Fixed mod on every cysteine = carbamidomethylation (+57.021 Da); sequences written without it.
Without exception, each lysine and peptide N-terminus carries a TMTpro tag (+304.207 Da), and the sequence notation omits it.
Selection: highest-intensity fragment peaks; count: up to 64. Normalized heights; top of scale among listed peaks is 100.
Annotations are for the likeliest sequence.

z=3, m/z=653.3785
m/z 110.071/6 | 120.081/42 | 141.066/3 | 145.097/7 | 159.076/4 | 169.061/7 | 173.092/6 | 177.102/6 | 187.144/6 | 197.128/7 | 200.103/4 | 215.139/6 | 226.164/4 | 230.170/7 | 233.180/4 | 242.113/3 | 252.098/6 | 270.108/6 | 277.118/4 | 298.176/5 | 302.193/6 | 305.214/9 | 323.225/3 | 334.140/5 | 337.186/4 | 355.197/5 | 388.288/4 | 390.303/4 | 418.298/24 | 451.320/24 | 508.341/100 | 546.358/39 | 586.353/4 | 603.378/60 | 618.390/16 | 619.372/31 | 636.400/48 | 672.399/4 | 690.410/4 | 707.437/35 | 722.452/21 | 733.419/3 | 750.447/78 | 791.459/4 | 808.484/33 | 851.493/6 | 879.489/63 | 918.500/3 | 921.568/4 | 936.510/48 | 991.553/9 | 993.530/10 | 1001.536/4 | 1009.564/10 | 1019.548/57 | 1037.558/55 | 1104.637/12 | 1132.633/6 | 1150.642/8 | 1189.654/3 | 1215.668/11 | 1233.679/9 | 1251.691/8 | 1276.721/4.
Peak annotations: y1 +K at 451.320, y1++ at 226.164, y2 +G at 508.341, y3 +Q at 636.400, y4 +A at 707.437, y5 +T at 808.484, y6 +L at 921.568, b1 +L at 418.298, b2 +Q at 546.358, b3 +G at 603.378, b4 +F at 750.447, b5 +E at 879.489, b6 +G at 936.510, b7 +T at 1037.558, b8 +L at 1150.642, b9 +T at 1251.691, y3-H2O at 618.390, y3-NH3 at 619.372, y4-NH3 at 690.410, y5-NH3 at 791.459, b3-NH3 at 586.353, b4-NH3 at 733.419, b6-H2O at 918.500, b7-H2O at 1019.548, b8-H2O at 1132.633, b9-H2O at 1233.679, a1 at 390.303, a4 at 722.452, a5 at 851.493, a7 at 1009.564, GT-H2O internal at 141.066, TA-CO internal at 145.097, GT internal at 159.076, TA internal at 173.092, TL-CO internal at 187.144, TL-H2O internal at 197.128, AQ internal at 200.103, TL internal at 215.139, FE internal at 277.118, GFE internal at 334.140, imm F at 120.081, tag ion at 305.214
Leading candidate: LQGFEGTLTAQGK (very strong)
PTMs: only the fixed ones
Precursor error: +0.4 ppm
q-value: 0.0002
From protein: Kalirin (Kalrn, P97924)
Protein positions: 2082-2094
Taxon: Rattus norvegicus
Neutral mass: 1957.114 Da
Residues whose order the peaks leave open: none

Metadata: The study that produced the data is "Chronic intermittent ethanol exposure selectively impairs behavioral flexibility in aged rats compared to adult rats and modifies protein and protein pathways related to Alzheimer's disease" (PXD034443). The sample material stems from Rattus norvegicus. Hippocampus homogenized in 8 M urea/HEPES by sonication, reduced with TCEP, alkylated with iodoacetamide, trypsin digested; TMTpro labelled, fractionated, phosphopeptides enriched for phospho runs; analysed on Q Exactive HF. Experimental condition: material: hippocampus; time: aged (70 weeks old at start); tmt mix: ethanol gavage and water gavage rats; fraction: 10. Peptides were produced with trypsin as the protease. The peptides were measured on Q Exactive HF.